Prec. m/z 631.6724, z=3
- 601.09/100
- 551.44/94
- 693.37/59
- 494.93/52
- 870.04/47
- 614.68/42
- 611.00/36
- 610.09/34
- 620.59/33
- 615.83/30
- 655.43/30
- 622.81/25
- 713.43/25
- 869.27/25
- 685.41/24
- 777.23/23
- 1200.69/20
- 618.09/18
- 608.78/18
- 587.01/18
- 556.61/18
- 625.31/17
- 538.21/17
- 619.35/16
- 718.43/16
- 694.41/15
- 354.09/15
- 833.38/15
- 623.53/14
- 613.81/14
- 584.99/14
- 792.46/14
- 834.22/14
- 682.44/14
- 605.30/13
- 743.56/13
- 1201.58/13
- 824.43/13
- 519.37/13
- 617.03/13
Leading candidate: (+229.16)-C(+57.02)GAHYK(+42.01)LVPQQLAH
Estimated confidence: near certain, 99%
PTMs: a TMT 6/10/11-plex tag on the N-terminus, carbamidomethylation on C1 and acetylation on K6 | Formula: C82[13C]4H134N23[15N]O22S | Monoisotopic mass: 1891.9930 Da | Precursor error: +1.3 ppm | Share of listed intensity explained: 44% | Backbone bonds with an ion: 7 of 13 | Order not fixed by the main ion series: C1-H4, P9-Q10, Q11-L12, A13-H14
Ion assignments: 494.93 b6^2; 538.21 y9^2; 551.44 b7^2; 556.61 b12^3; 601.09 b8^2; 655.43 b4; 693.37 y6; 694.41 y6 iso1; 713.43 b10^2; 792.46 y7; 1200.69 b8; 1201.58 b8 iso1

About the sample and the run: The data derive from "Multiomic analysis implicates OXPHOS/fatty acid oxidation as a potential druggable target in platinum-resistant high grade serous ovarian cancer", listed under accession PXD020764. The sample under study is from Homo sapiens. Cell lysates digested, acetyl-lysine peptides enriched with an antibody, TMT-10plex labelled with a pooled bridge channel, analysed by LC-MS/MS on an Orbitrap Fusion. Experimental condition: material: cells; health: high grade serous ovarian cancer; extract: acetyl-lysine peptide enrichment (acetylome); multiplexed conditions: cell line pairs (platinum-sensitive and resistant), carboplatin 8 h, 24 h or vehicle, plus bridge channel. Proteolysis: trypsin. The spectra come from Orbitrap Fusion, and fragmentation was by CID. MS2 resolution: low (0.5 m/z tolerance).